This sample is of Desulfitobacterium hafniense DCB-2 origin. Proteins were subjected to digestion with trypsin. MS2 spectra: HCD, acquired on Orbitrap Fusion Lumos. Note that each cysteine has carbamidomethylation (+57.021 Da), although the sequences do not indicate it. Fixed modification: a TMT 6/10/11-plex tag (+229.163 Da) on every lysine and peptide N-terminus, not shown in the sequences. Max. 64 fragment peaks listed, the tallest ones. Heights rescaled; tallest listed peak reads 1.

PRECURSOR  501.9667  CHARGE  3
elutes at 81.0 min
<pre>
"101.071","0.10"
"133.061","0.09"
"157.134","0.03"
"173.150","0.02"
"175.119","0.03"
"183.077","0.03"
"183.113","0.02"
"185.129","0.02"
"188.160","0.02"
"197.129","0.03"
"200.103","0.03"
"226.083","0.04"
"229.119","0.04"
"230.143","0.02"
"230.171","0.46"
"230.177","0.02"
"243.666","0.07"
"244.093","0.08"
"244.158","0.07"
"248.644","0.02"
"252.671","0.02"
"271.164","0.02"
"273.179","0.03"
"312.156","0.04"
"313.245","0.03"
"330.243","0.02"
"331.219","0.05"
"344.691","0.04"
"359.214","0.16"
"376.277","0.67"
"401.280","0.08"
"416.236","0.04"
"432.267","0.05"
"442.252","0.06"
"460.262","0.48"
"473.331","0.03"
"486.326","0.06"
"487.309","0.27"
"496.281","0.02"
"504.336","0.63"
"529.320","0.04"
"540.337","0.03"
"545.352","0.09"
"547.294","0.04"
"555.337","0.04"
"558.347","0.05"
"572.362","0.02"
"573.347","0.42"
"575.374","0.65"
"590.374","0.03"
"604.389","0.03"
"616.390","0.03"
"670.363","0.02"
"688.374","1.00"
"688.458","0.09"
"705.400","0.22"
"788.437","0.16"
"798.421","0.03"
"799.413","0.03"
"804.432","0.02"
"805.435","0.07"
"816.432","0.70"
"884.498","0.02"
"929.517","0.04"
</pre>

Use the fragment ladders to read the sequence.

Taking the precursor at m/z 501.9667 with its charge of 3+, we get a neutral mass of 1502.878 Da.

For the y series, read from the C-terminus and start from water plus a proton (19.018):
y1 376.277: +357.259 = K(+229.16)
y2 504.336: +128.059 = Q
y3 575.374: +71.038 = A
y4 688.458: +113.084 = L/I
From the last y ion to the whole peptide (MH+): 815.43 = a stretch of undetermined residues

We read the b series from the N-terminus, starting from a proton (1.007):
b1 359.214: +358.207 = E with the terminal +229.16
b2 460.262: +101.048 = T
b3 573.347: +113.085 = L/I
b4 688.374: +115.027 = D
b5 816.432: +128.058 = Q
b6 929.517: +113.085 = L/I
MH+ - H2O - last b ion: 556.36 = a stretch of undetermined residues

The peptide ETLDQLAQK is the match, with a theoretical mass of 1502.871 Da. The steps do not tell L from I, so the letters chosen there are not shown by the ladders.

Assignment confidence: firm
Ions assigned:
376.277	y1 +K
504.336	y2 +Q
252.671	y2++
575.374	y3 +A
688.458	y4 +L
359.214	b1 +E
460.262	b2 +T
573.347	b3 +L
688.374	b4 +D
816.432	b5 +Q
929.517	b6 +L
486.326	y2-H2O
487.309	y2-NH3
244.158	y2-NH3++
558.347	y3-NH3
442.252	b2-H2O
555.337	b3-H2O
670.363	b4-H2O
798.421	b5-H2O
799.413	b5-NH3
331.219	a1
432.267	a2
545.352	a3
788.437	a5
157.134	int(LA-CO)
185.129	int(LA)
200.103	int(AQ)
229.119	int(LD)
244.093	int(DQ)
101.071	imm Q
230.171	cleaved tag